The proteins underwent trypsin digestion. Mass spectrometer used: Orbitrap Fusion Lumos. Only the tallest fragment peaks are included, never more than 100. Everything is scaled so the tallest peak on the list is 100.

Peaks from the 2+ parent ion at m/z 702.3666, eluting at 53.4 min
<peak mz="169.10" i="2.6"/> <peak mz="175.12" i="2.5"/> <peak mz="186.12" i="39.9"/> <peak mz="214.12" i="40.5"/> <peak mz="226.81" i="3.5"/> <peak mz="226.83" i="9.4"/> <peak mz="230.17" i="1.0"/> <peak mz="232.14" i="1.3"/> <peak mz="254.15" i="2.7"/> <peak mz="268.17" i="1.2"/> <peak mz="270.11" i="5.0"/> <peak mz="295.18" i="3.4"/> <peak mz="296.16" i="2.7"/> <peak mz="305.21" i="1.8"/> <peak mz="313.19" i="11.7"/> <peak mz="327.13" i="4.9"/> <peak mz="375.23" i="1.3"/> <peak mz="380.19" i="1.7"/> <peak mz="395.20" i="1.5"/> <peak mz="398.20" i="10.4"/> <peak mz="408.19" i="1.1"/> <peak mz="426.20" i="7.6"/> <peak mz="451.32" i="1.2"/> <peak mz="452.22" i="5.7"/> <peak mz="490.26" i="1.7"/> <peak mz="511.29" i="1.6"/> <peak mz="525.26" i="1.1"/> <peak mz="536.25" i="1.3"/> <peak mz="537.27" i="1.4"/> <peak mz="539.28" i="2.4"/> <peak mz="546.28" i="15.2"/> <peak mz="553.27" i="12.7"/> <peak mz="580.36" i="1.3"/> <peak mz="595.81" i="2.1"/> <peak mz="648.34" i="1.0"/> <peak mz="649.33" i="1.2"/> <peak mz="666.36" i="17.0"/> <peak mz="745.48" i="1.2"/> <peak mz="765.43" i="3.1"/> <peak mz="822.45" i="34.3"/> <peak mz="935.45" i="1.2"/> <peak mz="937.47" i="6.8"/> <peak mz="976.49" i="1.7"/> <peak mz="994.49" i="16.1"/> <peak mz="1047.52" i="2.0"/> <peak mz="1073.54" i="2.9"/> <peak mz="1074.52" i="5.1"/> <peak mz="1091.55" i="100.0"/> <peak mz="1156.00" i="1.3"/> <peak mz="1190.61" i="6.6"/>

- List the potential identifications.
  NVVPGDGVITGYGR
Estimated confidence: 0.99

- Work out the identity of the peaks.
  y1 175.12; y2 232.14; y3 395.20; y4 452.22; y5 553.27; y6 666.36; y7 765.43; y8 822.45; y9 937.47; y10 994.49; y11 1091.55; y11(2+) 546.28; y12 1190.61; y12(2+) 595.81; b2 214.12; b3 313.19; y5-NH3 536.25; y6-NH3 649.33; y10-H2O 976.49; y11-H2O 1073.54; y11-NH3 1074.52; y11-H2O(2+) 537.27; b3-H2O 295.18; b3-NH3 296.16; a2 186.12; int(VPG) 254.15; int(PGD) 270.11; int(PGDG) 327.13; int(PGDGV) 426.20; int(PGDGVI) 539.28

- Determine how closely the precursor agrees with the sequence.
  The calculated m/z is 702.3675, so the error is -1.3 ppm.

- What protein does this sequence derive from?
  Propionyl-CoA carboxylase beta chain (pccB, Q6MGR4), residues 75 to 88.

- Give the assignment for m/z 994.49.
  It is y10 at m/z 994.49: the last 10 residues (GDGVITGYGR), charge 1+.

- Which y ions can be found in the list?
  y1, y2, y3, y4, y5, y6, y7, y8, y9, y10, y11 and y12.